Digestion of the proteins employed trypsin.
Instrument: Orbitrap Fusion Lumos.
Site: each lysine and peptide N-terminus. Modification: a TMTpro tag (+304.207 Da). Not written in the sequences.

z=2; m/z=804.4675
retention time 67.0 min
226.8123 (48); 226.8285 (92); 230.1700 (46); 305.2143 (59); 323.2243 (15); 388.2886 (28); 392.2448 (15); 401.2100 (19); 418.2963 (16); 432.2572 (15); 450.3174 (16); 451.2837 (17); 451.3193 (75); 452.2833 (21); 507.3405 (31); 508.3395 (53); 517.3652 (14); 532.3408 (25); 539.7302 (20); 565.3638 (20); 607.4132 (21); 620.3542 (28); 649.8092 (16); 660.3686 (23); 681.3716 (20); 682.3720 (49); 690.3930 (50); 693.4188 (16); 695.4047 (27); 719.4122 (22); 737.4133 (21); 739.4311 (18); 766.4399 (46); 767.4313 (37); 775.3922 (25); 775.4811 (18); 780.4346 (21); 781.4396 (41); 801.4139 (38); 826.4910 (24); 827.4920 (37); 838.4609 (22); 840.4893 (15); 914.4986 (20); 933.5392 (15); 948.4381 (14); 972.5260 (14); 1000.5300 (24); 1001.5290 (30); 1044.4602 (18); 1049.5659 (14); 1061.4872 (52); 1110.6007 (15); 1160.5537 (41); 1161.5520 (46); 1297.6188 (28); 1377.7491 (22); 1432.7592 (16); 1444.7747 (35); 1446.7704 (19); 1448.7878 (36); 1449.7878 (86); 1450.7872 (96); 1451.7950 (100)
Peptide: FTEVGYVGK
Certainty: 99%
Theoretical neutral mass: 1606.9216 Da; Mass error: -0.7 ppm; Share of listed intensity explained: 20%
Ions assigned:
whole tag: 305.21
y1: 451.32
b1: 452.28
y2: 508.34
y3: 607.41
b3: 682.37
b4: 781.44
y5: 827.49
b5: 838.46
b6: 1001.53
Probable second peptide in the scan: M[+15.9949]TFTPVLHVNGDDVESAVR, 3+, precursor 803.08. Ions: y4 432.26, y6 660.37, y7 775.39, b4 801.41, y10 1061.49, y11 1160.55, y12 1297.62